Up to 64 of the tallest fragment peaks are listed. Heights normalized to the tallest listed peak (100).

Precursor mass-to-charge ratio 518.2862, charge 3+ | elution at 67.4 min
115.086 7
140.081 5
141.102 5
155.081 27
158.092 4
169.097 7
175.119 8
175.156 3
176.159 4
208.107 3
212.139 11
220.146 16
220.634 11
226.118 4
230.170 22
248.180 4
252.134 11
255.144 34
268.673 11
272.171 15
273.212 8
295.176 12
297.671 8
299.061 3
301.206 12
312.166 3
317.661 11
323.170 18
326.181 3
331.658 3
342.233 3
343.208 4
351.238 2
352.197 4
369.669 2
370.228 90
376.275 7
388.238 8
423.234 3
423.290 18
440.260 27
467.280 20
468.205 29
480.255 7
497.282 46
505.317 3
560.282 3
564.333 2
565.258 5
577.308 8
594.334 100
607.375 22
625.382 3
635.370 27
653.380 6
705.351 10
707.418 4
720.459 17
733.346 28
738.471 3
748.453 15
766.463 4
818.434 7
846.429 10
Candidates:
* [+229.1629]-AS[+79.9663]PPALLPGPAPR, probability 0.99
Modifications: a TMT 6/10/11-plex tag on the N-terminus and phosphorylation on S2 | Chemical formula: C65[13C]4H115N17[15N]O20P | Calculated mass: 1551.8377 Da | Share of listed intensity explained: 76% | Cleavages seen: 11 of 12 | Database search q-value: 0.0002 | From protein: Ankyrin repeat domain-containing protein SOWAHB (SOWAHB, A6NEL2) | Species: Homo sapiens | Stretches of unproven order: P4-A5
Assignments:
ion	m/z
y6	594.334
b2-98	370.228
y5	497.282
y2-17	255.144
b2	468.205
b5	733.346
b5-98	635.370
int PG	155.081
y4	440.260
whole tag	230.170
b3-98	467.280
int PGPA	323.170
y2	272.171
b6-98	748.453
b1	301.206
int PGP	252.134
y4^2	220.634
b6	846.429
a5	705.351
a1	273.212
y1	175.119
y6-17	577.308
y6^2	297.671
a6	818.434
y5-17	480.255
int PA	169.097
int PA-28	141.102
b3	565.258
y7	707.418
y3	343.208
int GPA	226.118
y1-17	158.092
y4-17	423.234
y3-17	326.181
b4-98	564.333

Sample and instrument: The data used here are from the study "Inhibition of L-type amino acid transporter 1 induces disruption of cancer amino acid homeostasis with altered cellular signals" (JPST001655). The origin of the sample is Homo sapiens. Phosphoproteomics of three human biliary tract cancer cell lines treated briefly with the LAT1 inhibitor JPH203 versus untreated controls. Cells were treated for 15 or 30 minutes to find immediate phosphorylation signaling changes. The sample: material: biliary tract cancer cells; strain: KKU-213; time: 30 min; extract: Fe(III)-IMAC phosphopeptide enrichment. The peptides come from proteins digested with trypsin. The measurements were made on Q Exactive.